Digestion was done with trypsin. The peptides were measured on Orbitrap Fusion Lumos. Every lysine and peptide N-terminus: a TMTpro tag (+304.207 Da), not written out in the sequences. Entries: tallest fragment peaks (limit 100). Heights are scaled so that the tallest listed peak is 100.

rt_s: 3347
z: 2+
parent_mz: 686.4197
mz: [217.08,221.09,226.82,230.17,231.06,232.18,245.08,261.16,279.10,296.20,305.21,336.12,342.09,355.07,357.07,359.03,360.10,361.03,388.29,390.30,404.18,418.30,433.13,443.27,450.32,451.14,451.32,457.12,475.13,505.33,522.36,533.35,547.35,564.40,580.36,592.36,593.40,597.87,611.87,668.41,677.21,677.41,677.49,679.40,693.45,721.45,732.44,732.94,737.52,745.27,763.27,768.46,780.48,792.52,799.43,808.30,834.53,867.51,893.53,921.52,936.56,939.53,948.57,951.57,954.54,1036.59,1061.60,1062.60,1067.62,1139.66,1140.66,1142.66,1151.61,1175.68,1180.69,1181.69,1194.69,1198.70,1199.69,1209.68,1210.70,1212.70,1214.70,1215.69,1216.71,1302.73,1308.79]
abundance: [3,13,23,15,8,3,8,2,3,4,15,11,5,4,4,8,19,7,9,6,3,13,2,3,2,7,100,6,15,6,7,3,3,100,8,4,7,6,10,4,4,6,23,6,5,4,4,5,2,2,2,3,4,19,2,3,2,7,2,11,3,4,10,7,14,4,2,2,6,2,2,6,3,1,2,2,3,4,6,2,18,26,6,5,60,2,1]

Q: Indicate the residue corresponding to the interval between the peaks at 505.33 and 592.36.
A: The gap is 87.03, which matches serine (S), residue mass 87.03.

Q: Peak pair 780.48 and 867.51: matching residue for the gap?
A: Here the gap is 87.03, a match for serine (S) with its residue mass of 87.03.

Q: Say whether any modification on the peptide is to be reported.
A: None.

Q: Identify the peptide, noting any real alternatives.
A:
1. LSSSLEK: high

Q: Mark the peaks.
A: 451.32 y_1; 580.36 y_2; 693.45 y_3; 780.48 y_4; 867.51 y_5; 954.54 y_6; 418.30 b_1; 505.33 b_2; 592.36 b_3; 679.40 b_4; 921.52 b_6; 390.30 a_1; 893.53 a_6; 677.41 p-H2O^2; 305.21 cleaved tag

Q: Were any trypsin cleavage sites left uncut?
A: There are none.

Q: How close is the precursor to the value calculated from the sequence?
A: The computed m/z is 686.4206; the error is therefore -1.3 ppm.

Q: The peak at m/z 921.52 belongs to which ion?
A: m/z 921.52 is labelled b_6, which refers to the first 6 residues (LSSSLE), charge 1+.